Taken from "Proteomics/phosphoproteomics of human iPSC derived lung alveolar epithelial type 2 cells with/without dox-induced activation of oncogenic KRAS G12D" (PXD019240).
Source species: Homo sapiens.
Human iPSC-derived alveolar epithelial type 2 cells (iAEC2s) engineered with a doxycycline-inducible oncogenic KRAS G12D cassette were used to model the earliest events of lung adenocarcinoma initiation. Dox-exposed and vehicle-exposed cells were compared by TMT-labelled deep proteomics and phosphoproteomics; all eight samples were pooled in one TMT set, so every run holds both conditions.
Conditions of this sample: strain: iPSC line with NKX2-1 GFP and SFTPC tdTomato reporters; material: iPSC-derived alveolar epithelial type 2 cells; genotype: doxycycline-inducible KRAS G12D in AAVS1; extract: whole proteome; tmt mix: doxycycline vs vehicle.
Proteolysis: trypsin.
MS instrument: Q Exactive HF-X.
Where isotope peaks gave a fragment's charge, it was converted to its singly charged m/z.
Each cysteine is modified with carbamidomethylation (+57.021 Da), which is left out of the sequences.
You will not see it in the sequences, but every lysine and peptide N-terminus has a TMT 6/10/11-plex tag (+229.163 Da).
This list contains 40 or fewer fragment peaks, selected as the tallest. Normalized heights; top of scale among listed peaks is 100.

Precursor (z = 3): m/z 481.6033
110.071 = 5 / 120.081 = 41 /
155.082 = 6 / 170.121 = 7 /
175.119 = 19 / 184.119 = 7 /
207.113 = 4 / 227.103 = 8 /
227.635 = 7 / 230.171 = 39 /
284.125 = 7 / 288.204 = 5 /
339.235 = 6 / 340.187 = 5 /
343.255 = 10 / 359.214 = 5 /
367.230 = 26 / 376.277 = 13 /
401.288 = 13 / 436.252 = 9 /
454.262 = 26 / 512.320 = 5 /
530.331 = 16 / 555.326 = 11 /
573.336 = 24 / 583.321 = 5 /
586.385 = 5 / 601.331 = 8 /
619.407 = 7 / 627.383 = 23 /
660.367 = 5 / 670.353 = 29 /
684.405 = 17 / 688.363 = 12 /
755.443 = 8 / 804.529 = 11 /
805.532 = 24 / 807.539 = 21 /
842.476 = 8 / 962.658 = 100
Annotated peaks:
y(1): 175.119
y(2): 288.204
y(3): 401.288
y(4): 530.331
y(5): 627.383
y(6): 684.405
y(7): 755.443
y(8): 842.476
b(1): 367.230
b(1)^2+: 184.119
b(2): 454.262
b(2)^2+: 227.635
b(3): 601.331
b(4): 688.363
y(4)-H2O: 512.320
b(2)-H2O: 436.252
b(3)-H2O: 583.321
b(4)-H2O: 670.353
a(1): 339.235
a(3): 573.336
a(4): 660.367
internal GP: 155.082
internal PE: 227.103
internal GPE: 284.125
internal PEL: 340.187
imm. H: 110.071
imm. F: 120.081
intact tag: 230.171
ID: HSFSAGPELLR (confidence 0.99)
PTMs: only the fixed ones | Elemental formula: C62[13C]4H104N17[15N]O18 | Calculated mass: 1441.7881 Da | Precursor mass error: +0.0 ppm | Backbone bonds with an ion: 10 of 10 | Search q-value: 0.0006 | Source protein: Brefeldin A-inhibited guanine nucleotide-exchange protein 3 (ARFGEF3, Q5TH69) | Protein positions: 2078-2088 | Taxon: Homo sapiens | Precursor neutral mass: 1441.788 Da | Residues whose order the peaks leave open: none